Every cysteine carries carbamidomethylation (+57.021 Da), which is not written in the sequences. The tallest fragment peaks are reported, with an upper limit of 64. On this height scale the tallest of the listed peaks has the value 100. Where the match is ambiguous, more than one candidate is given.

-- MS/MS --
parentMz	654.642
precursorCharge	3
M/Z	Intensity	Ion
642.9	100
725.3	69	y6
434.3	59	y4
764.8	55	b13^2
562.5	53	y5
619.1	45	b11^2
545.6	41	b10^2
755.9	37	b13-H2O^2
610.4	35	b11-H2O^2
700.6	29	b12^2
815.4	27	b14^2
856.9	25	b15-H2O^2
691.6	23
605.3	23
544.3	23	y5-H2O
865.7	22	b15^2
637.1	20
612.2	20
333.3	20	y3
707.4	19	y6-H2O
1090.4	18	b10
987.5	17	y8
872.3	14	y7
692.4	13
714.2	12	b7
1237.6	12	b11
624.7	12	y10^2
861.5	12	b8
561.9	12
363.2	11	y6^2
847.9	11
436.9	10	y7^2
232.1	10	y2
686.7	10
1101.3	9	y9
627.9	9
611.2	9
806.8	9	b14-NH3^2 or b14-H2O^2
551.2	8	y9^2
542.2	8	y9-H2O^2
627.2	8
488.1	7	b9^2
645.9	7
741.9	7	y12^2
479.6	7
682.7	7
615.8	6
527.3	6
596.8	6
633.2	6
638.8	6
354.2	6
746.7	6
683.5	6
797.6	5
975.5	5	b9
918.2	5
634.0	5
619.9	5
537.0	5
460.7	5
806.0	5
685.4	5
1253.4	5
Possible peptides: {"VAHATYAFNDFYQTTGR": "very strong"}
Formula: C89H124N24O27; Theoretical neutral mass: 1960.9068 Da; Explained intensity: 67%; Backbone bonds with an ion: 10 of 16; Measured neutral mass: 1960.904 Da; Residues whose order the peaks leave open: V1-T5, Y6-A7, G16-R17

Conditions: The specimen is from Oryza sativa. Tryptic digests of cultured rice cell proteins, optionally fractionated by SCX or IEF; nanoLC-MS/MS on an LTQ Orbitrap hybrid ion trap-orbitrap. The protease used was trypsin. The mass spectrometer was LTQ Orbitrap. Fragment m/z values are accurate only to about 0.5.